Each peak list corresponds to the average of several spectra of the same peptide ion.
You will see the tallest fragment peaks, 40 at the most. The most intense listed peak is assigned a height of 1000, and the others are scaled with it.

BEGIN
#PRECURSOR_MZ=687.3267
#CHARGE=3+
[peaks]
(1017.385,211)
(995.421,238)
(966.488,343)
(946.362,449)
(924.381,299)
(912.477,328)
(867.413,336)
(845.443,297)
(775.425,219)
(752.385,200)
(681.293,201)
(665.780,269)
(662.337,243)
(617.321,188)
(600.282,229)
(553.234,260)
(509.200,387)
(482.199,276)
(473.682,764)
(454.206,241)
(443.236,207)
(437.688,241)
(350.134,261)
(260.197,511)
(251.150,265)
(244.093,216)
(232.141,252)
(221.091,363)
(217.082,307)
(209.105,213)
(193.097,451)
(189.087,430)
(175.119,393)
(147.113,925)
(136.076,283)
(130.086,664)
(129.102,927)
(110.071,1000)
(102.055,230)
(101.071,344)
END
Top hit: SEQHAQGADAVVDLNNELK with a sodium ion in place of a proton (+21.982 Da); the site is not settled
Est. probability: 0.99
Source protein: Lysine--tRNA ligase (lysS, P0A8N3) | Organism: Escherichia coli
Interpreted peaks: 101.071 imm Q; 102.055 imm E; 110.071 imm H; 129.102 y1-H2O; 130.086 y1-NH3; 147.113 y1; 189.087 a2; 209.105 HA internal; 217.082 b2; 244.093 NE internal; 260.197 y2; 454.206 a4; 473.682 b9 2+; 482.199 b4; 509.200 b10 2+; 553.234 b5; 617.321 y5; 665.780 b13 2+; 681.293 b6; 845.443 y7; 946.362 b9; 1017.385 b10

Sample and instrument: The sample was prepared from Escherichia coli. Ion dissociation was performed by HCD.